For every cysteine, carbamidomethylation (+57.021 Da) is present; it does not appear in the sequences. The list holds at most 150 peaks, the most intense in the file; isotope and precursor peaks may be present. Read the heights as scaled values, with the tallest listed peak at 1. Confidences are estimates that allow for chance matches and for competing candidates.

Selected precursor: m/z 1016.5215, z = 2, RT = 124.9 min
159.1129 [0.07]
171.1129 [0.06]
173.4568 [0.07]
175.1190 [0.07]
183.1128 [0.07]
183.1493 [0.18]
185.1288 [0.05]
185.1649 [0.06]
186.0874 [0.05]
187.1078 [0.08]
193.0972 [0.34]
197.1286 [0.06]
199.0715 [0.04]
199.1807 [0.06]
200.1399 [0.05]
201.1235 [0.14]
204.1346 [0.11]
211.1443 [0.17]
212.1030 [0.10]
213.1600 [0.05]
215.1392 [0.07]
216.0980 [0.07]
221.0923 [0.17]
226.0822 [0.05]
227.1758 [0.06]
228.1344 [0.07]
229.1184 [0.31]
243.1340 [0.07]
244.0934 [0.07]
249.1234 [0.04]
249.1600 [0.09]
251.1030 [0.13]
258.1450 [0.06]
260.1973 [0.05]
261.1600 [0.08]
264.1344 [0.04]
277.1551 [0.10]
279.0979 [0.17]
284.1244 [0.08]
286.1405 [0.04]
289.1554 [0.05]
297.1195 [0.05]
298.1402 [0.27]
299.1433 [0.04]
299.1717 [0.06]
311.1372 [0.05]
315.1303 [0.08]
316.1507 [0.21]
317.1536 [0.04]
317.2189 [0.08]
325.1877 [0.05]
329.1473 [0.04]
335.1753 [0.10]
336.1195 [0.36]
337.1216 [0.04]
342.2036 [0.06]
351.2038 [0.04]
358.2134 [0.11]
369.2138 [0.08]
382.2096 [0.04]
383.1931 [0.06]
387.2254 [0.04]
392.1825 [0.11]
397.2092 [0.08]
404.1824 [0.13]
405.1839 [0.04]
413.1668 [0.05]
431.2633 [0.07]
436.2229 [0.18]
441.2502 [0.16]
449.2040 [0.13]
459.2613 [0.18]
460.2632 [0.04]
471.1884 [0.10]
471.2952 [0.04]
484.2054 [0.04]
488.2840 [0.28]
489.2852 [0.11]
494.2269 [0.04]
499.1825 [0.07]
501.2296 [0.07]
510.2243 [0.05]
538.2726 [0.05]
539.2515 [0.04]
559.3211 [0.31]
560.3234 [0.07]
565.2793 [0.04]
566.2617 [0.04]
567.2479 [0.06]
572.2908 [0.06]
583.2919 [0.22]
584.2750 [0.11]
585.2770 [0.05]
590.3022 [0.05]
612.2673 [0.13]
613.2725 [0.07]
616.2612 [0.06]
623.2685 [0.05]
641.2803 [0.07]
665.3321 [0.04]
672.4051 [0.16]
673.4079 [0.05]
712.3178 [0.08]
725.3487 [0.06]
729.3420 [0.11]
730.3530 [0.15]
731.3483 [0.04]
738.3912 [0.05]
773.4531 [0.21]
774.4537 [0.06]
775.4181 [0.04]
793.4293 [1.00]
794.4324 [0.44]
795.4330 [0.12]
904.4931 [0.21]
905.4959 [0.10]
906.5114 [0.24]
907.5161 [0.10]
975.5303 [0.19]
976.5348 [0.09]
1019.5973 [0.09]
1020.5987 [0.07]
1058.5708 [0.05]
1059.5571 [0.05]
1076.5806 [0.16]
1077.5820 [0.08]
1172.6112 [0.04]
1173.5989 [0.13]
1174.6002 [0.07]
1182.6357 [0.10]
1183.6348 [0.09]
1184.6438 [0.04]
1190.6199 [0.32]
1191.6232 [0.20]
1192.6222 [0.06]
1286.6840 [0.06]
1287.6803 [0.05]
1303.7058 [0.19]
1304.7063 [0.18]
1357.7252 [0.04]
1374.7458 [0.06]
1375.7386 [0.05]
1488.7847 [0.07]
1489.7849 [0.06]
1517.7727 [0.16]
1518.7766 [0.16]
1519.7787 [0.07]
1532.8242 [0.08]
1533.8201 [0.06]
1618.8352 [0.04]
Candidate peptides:
- LDSVENALNTAMTLAGNGIK, probability 50%
- LDSVENAINTAMTLAGNGIK, probability 50%
Observed mass: 2031.028 Da
What each peak is (best match): y2 (260.1973) | y3 (317.2189) | y4 (431.2633) | y5 (488.2840) | y6 (559.3211) | y7 (672.4051) | y8 (773.4531) | y9 (904.4931) | y10 (975.5303) | y11 (1076.5806) | y12 (1190.6199) | y13 (1303.7058) | y14 (1374.7458) | y15 (1488.7847) | b2 (229.1184) | b3 (316.1507) | b7 (729.3420) | y11-H2O (1058.5708) | y11-NH3 (1059.5571) | y12-H2O (1172.6112) | y12-NH3 (1173.5989) | y13-NH3 (1286.6840) | y14-NH3 (1357.7252) | b3-H2O (298.1402) | b4-H2O (397.2092) | b6-NH3 (641.2803) | b7-NH3 (712.3178) | a2 (201.1235) | internal ENA-H2O (297.1195) | internal NAL (299.1717) | internal ENA (315.1303) | internal TAMT (405.1839) | b3-H2O+i (299.1433) | b3+i (317.1536) | y5+i (489.2852) | y6+i (560.3234) | y7+i (673.4079) | y8+i (774.4537) | y9+i (905.4959) | y10+i (976.5348) | y11+i (1077.5820) | y12-NH3+i (1174.6002) | y12+i (1191.6232) | y12+2i (1192.6222) | y13-NH3+i (1287.6803) | y13+i (1304.7063) | y14+i (1375.7386) | y15+i (1489.7849)

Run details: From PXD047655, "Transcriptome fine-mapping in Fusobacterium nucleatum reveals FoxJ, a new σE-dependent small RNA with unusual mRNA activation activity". The material is from Fusobacterium nucleatum subsp. nucleatum ATCC 23726. Sample conditions: strain: ATCC 23726; material: cells; genome: NZ_CP028109.1. Protease used: trypsin. Recorded with HCD fragmentation (instrument: Orbitrap Fusion).